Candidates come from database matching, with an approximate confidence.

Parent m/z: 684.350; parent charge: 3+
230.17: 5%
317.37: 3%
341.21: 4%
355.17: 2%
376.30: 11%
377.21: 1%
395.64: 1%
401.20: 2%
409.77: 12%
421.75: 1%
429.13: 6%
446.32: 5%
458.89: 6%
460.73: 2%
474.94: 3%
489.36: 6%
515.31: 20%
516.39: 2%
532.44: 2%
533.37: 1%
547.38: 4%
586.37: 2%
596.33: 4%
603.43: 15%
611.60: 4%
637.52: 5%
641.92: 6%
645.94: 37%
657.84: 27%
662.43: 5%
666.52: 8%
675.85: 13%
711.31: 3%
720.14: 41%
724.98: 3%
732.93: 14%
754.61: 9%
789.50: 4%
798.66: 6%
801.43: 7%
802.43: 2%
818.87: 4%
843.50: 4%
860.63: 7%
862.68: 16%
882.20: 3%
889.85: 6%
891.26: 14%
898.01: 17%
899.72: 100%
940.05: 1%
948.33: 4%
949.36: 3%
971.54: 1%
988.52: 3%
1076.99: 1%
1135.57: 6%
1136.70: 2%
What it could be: {"(+229.16)-SES(+79.97)FRFQQENLK(+229.16)": "98%"}
Modified residues: a TMT 6/10/11-plex tag on the N-terminus, phosphorylation on S3 and a TMT 6/10/11-plex tag on K12
Molecular formula: C82[13C]8H142N21[15N]2O29P
Theoretical neutral mass: 2050.0291 Da
Backbone bonds with an ion: 10 of 11
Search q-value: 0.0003
From protein: Phosphoinositide 3-kinase adapter protein 1 (PIK3AP1, Q6ZUJ8)
Residues: 640-651
Observed mass: 2050.028 Da
Order taken from the database: Q8-E9
Peak assignments:
  376.30 y1
  489.36 y2
  603.43 y3
  860.63 y5
  988.52 y6
  1135.57 y7
  645.94 y8^2
  720.14 y9^2
  317.37 b1
  446.32 b2
  458.89 b5^2
  724.98 b9^2
  586.37 y3-17
  843.50 y5-17
  754.61 y10-98^2
  818.87 y11-98^2
  515.31 b3-98
  662.43 b4-98
  409.77 b5-98^2
  547.38 b7-98^2
  611.60 b8-98^2
  675.85 b9-98^2
  732.93 b10-98^2
  789.50 b11-98^2
  377.21 y1 M+1
  516.39 b3-98 M+1
  1136.70 y7 M+1

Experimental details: The biological source of the sample is Homo sapiens. The sample: strain: ALL-5 primary acute lymphoblastic leukemia cells; material: cells (G1 phase, elutriated); health: acute lymphoblastic leukemia; medium: Iscove's Modified Dulbecco's Medium with supplements; extract: phosphopeptide enriched (TiO2 and Fe-NTA). Digestion of the proteins employed trypsin. What were the spectra measured on? Orbitrap Fusion Lumos. Low-resolution MS/MS; allow 0.5 m/z on fragment masses.